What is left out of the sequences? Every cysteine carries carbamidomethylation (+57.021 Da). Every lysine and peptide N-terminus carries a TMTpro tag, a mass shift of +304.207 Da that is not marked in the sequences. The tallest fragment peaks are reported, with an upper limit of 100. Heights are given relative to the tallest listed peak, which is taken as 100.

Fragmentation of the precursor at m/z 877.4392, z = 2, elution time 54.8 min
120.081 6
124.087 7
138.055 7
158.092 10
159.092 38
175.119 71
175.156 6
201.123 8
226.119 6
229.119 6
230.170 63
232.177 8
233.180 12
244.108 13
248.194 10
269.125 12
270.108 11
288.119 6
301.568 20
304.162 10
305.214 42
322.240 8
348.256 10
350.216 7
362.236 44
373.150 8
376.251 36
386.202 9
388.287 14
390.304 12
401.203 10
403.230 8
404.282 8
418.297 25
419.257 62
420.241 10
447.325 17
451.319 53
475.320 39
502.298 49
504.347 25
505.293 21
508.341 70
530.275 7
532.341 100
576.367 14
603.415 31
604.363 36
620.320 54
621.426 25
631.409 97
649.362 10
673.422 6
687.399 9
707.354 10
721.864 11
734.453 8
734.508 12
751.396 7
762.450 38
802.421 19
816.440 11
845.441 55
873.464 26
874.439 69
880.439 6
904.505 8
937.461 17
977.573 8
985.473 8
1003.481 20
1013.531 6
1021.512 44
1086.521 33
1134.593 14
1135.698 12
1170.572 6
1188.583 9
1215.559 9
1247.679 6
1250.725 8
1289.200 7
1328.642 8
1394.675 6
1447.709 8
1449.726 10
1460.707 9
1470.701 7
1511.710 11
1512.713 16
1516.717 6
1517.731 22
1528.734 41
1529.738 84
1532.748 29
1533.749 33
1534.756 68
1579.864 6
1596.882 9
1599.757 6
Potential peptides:
1) GLEM(+15.99)EGWEVVER (99%)
Modified residues: oxidation on M4 | Monoisotopic mass: 1752.8677 Da | Precursor mass error: -2.2 ppm | Explained intensity: 31% | Backbone bonds with an ion: 10 of 11 | Source protein: DnaJ homolog subfamily C member 11 (Dnajc11, A6IUF7) | Organism: Rattus norvegicus | Order not shown by the fragments: W7-E8
Peak labels: y1 = 175.119 | y2 = 304.162 | y3 = 403.230 | y4 = 502.298 | y7 = 874.439 | y8 = 1003.481 | b1 = 362.236 | b2 = 475.320 | b3 = 604.363 | b4 = 751.396 | b5 = 880.439 | b6 = 937.461 | y1-NH3 = 158.092 | y3-NH3 = 386.202 | y8-H2O = 985.473 | y9-CH4SO = 1086.521 | y10-CH4SO = 1215.559 | y11-CH4SO = 1328.642 | b4-CH4SO = 687.399 | b5-CH4SO = 816.440 | b6-CH4SO = 873.464 | b8-CH4SO = 1188.583 | a2 = 447.325 | a3 = 576.367 | parent-CH4SO++ = 845.441 | EGW internal = 373.150 | immonium W = 159.092 | intact tag = 305.214

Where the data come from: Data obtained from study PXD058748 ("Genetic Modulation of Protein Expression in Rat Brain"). This one is from Rattus norvegicus. Proteins were digested with trypsin. These are HCD spectra acquired on Orbitrap Fusion.